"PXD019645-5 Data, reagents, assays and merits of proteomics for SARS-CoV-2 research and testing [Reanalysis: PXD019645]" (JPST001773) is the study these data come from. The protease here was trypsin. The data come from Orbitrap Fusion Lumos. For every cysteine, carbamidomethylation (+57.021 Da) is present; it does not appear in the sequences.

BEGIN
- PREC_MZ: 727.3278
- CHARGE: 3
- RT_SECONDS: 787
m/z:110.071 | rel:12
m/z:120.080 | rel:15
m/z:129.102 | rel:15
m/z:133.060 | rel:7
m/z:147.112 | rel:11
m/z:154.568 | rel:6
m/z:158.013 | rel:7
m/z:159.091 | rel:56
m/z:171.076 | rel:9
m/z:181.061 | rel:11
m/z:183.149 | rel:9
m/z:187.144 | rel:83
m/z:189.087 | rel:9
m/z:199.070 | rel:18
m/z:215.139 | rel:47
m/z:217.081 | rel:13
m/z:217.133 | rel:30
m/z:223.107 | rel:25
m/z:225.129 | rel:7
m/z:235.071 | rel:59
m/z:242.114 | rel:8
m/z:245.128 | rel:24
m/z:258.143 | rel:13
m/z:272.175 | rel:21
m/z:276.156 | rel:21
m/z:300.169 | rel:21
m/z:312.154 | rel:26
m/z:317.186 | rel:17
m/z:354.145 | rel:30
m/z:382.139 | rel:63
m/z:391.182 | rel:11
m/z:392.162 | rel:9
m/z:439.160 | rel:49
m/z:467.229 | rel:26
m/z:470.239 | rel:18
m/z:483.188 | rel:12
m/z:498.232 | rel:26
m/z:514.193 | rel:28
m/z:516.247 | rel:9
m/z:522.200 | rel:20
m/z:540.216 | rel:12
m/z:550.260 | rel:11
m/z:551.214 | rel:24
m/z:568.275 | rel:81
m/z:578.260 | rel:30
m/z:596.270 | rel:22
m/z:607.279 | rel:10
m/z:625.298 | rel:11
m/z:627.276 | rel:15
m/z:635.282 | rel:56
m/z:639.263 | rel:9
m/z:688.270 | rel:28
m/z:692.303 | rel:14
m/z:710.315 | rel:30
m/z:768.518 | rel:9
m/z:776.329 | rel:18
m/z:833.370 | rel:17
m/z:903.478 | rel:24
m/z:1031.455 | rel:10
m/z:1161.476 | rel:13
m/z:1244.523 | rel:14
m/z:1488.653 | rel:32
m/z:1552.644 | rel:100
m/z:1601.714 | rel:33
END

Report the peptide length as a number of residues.
The peptide is 17 residues long.

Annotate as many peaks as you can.
159.091 imm(W), 688.270 y5+, 498.232 b4-H2O+, 312.154 b3-H2O+, 551.214 y4+, 276.156 y2+, 199.070 b2-H2O+, 776.329 y12++, 120.080 imm(F), 129.102 y1-H2O+, 217.081 b2+, 258.143 y2-H2O+, 110.071 imm(H), 147.112 y1+, 391.182 y3+, 1031.455 y8+, 516.247 b4+, 189.087 a2+, 392.162 internal PFM[Oxidation]

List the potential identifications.
ESIWLPFM[Oxidation]ETELHCDEK (99%)

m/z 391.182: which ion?
m/z 391.182, ion y3+, the last 3 residues (DEK), charge 1+.

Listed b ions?
b2 and b4.